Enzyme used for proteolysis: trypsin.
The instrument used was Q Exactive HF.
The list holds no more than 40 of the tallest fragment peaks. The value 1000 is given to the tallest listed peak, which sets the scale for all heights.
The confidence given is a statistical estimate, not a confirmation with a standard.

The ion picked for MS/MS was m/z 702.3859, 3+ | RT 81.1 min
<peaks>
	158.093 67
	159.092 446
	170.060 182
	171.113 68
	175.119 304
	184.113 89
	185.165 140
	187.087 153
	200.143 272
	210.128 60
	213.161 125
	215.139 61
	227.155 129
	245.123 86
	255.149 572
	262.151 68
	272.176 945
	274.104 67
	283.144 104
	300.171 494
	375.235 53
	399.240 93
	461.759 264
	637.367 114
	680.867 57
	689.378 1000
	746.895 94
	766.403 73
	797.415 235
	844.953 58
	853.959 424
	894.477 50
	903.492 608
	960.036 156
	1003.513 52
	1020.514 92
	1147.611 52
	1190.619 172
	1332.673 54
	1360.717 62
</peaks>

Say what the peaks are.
[(175.119, "y1"), (262.151, "y2"), (375.235, "y3"), (637.367, "y5"), (766.403, "y6"), (461.759, "y7^2"), (689.378, "y12^2"), (746.895, "y13^2"), (797.415, "y14^2"), (853.959, "y15^2"), (903.492, "y16^2"), (960.036, "y17^2"), (300.171, "b2"), (399.240, "b3"), (158.093, "y1-17"), (245.123, "y2-17"), (1020.514, "y8-17"), (1190.619, "y10-17"), (1360.717, "y12-17"), (680.867, "y12-17^2"), (844.953, "y15-18^2"), (272.176, "a2"), (171.113, "internal GL"), (185.165, "internal LV-28"), (213.161, "internal LV"), (215.139, "internal LT"), (274.104, "internal TDG"), (159.092, "immonium W")]

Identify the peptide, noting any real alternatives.
* WLVLTDGLGLDREYVISR - secure

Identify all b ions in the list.
b2 and b3.

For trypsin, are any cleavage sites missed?
Cleavage was missed after R12, for a total of 1.

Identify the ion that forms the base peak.
For m/z 689.378, the assignment is y12^2: the last 12 residues (GLGLDREYVISR), charge 2+.